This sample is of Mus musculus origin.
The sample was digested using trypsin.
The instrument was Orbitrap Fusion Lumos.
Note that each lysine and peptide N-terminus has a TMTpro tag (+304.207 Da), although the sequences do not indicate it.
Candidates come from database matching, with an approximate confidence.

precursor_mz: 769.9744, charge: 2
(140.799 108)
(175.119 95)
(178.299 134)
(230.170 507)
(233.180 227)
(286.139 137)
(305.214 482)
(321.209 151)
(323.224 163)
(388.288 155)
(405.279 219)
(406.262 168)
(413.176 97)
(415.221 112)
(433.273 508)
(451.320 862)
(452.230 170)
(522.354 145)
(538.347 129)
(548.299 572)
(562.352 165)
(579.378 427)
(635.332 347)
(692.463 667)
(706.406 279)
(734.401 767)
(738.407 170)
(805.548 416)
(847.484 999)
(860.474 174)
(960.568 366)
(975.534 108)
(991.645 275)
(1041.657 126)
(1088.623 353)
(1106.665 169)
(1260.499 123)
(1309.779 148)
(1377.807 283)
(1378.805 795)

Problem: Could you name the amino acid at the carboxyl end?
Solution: Lysine, i.e. K.

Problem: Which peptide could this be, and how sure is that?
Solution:
#1 QN[Deamidated]SVLLQK: 99%

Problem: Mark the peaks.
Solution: b5 at 847.484, y1 at 451.320, b4 at 734.401, y3 at 692.463, b2 at 548.299, b1 at 433.273, intact tag at 305.214, y2 at 579.378, y4 at 805.548, b6 at 960.568, b7 at 1088.623, b3 at 635.332, a4 at 706.406, y6 at 991.645, a1 at 405.279, y7 at 1106.665, y2-NH3 at 562.352, internal-N[Deamidated]SVL at 415.221

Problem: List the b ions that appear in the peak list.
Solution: b1, b2, b3, b4, b5, b6 and b7.

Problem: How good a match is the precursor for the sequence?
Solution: The deviation from the calculated m/z of 769.9735 is +1.1 ppm.

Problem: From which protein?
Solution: Collagen alpha-1(XII) chain (Col12a1, Q60847), residues 1807 to 1814.